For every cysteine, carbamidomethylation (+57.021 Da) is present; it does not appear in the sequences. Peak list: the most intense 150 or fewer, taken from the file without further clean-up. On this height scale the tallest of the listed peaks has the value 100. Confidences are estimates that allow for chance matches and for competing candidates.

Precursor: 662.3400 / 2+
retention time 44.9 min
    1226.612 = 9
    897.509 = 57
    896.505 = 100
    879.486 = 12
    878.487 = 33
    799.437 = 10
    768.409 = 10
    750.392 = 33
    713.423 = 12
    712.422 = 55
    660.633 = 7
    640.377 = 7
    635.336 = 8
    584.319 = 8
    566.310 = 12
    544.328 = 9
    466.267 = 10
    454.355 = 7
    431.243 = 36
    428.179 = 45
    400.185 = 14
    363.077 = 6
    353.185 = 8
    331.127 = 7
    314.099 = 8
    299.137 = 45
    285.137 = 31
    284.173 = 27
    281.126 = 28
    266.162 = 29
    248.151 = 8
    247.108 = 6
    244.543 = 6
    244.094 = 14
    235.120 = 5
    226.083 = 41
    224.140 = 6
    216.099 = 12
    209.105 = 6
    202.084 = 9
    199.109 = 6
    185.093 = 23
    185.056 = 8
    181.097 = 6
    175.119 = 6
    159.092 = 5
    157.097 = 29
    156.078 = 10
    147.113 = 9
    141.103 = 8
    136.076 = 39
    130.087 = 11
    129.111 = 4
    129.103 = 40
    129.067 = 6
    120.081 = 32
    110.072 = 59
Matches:
#1 PSNEPSPALFHK, 0.99
Precursor mass error: +2.7 ppm | Backbone bonds with an ion: 10 of 11 | Measured neutral mass: 1322.665 Da | Order taken from the database: P7-A8
Marked peaks:
ion	m/z
H immonium	110.072
F immonium	120.081
y1-18	129.103
y1-17	130.087
y1	147.113
a2	157.097
b2	185.093
internal SN	202.084
internal NE-28	216.099
internal NE-18	226.083
internal NE	244.094
y2-18	266.162
b3-18	281.126
y2	284.173
internal FH	285.137
b3	299.137
internal SNE	331.127
internal PSPA	353.185
a4	400.185
b4	428.179
y3	431.243
internal PSPAL	466.267
y4	544.328
internal PALFH	566.310
y6	712.422
y6 isotope	713.423
y7	799.437
y8-18	878.487
y8-18 isotope	879.486
y8	896.505
y8 isotope	897.509
y11	1226.612

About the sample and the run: Source species: Homo sapiens. Spectra were acquired by HCD fragmentation.